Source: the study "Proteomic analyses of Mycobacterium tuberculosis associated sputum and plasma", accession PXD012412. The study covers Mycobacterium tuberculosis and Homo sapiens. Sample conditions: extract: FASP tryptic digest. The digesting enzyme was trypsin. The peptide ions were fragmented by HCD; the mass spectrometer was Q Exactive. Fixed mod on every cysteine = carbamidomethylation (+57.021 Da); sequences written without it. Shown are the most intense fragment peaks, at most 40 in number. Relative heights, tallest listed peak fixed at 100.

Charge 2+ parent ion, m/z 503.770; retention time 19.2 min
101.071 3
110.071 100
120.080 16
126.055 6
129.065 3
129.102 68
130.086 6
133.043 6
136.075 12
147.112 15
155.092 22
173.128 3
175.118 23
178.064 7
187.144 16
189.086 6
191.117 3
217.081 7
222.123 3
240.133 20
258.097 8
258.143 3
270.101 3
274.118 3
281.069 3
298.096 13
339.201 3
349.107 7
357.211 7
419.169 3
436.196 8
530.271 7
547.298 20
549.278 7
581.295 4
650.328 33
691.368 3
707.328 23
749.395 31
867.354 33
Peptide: EKVTITCR [near certain, 99%]
Modified residues: only the fixed ones | Monoisotopic mass: 1005.5277 Da | Explained intensity: 26% | Cleavages seen: 5 of 7 | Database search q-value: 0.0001
Peak annotations:
133.04: imm C(cam)
175.12: y(1)
240.13: b(2)-H2O
258.14: b(2)
339.20: b(3)-H2O
357.21: b(3)
419.17: y(3)-NH3
436.20: y(3)
549.28: y(4)
650.33: y(5)
749.40: y(6)